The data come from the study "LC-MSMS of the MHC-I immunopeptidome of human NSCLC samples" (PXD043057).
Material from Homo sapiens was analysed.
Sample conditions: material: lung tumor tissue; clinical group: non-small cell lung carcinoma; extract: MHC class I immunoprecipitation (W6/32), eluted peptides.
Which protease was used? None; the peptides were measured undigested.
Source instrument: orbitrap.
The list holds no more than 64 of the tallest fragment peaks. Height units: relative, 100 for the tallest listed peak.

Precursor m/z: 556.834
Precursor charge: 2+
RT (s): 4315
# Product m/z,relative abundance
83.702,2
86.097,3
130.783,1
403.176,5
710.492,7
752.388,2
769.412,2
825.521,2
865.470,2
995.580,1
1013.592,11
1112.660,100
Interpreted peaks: imm L/I = 86.097 | b3 = 403.176 | y6 = 710.492 | b6-17 = 752.388 | b6 = 769.412 | y7 = 825.521 | b7-17 = 865.470 | b8 = 995.580 | p = 1112.660
Match: MRDPIRILV
Certainty: secure
Mods: none
Formula: C49H89N15O12S
Calculated monoisotopic mass: 1111.6536 Da
Backbone bonds with an ion: 4 of 8
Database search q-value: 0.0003